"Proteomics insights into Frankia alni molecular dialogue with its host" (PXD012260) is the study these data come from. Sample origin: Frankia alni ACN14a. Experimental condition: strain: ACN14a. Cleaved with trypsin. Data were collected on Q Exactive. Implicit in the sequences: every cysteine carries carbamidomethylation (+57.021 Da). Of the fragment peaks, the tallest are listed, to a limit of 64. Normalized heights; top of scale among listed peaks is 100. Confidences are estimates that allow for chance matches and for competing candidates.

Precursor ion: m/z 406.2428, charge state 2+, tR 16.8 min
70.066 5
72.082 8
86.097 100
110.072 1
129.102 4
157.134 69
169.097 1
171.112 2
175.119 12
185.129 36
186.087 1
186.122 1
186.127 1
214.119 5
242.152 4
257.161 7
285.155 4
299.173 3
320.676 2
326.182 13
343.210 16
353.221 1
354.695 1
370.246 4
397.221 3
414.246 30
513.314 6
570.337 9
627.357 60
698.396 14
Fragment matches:
  70.066 P immonium
  72.082 V immonium
  86.097 L/I immonium
  157.134 a2
  169.097 internal AP
  171.112 internal VA
  175.119 y1
  185.129 b2
  186.087 internal AGG
  214.119 internal GGV
  242.152 b3
  257.161 y5 2+
  285.155 internal AGGV
  299.173 b4
  326.182 y3-NH3
  343.210 y3
  397.221 y4-NH3
  414.246 y4
  513.314 y5
  570.337 y6
  627.357 y7
  698.396 y8
What it could be:
- LAGGVAPAR (prob. 99%)
Mods: none
Formula: C35H62N12O10
Calculated mass: 810.4712 Da
Precursor mass error: -0.2 ppm
Intensity explained: 96%
Precursor neutral mass: 810.471 Da
Residues the ladder does not order: P7-A8